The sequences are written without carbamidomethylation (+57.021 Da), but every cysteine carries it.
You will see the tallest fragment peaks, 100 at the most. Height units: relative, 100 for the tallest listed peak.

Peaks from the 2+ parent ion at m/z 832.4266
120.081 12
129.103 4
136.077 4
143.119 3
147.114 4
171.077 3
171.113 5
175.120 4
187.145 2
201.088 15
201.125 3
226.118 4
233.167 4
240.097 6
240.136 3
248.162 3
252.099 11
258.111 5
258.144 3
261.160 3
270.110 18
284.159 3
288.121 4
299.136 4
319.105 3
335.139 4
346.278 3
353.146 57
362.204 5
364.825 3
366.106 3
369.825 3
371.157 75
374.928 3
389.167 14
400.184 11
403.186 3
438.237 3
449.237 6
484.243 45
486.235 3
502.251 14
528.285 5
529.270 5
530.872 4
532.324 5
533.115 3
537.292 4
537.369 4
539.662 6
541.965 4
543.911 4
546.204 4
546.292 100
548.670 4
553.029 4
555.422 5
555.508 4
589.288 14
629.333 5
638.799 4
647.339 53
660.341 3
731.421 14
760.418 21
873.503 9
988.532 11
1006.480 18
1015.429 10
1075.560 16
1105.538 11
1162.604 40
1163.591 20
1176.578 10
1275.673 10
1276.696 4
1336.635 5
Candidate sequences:
  [Acetyl]-ASSTISSDIITPSNTK - near certain
PTMs: acetylation on the N-terminus; Molecular formula: C69H118N18O29; Precursor mass error: +4.5 ppm; Cleavages seen: 14 of 15; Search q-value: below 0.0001; Precursor neutral mass: 1662.839 Da; Stretches of unproven order: A1-S2
Annotated peaks: 129.10 y1-H2O; 147.11 y1; 201.09 b2; 201.13 int IS; 248.16 y2; 270.11 b3-H2O; 288.12 b3; 299.14 int PSN; 362.20 y3; 371.16 b4-H2O; 389.17 b4; 400.18 int TPSN; 403.19 int ISSD; 449.24 y4; 484.24 b5-H2O; 502.25 b5; 528.29 y5-H2O; 529.27 y5-NH3; 546.29 y5; 589.29 b6; 629.33 y6-H2O; 647.34 y6; 760.42 y7; 873.50 y8; 988.53 y9; 1075.56 y10; 1162.60 y11; 1275.67 y12

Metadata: Sample species: Arabidopsis thaliana. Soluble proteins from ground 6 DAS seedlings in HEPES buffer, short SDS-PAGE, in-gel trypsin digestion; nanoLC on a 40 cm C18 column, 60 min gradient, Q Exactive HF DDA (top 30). Sample conditions: strain: Col-0; genotype: wild type; material: seedlings (cotyledons); treatment: none (no lincomycin); time: 6 days after sowing; extract: soluble protein fraction. The protease used was trypsin.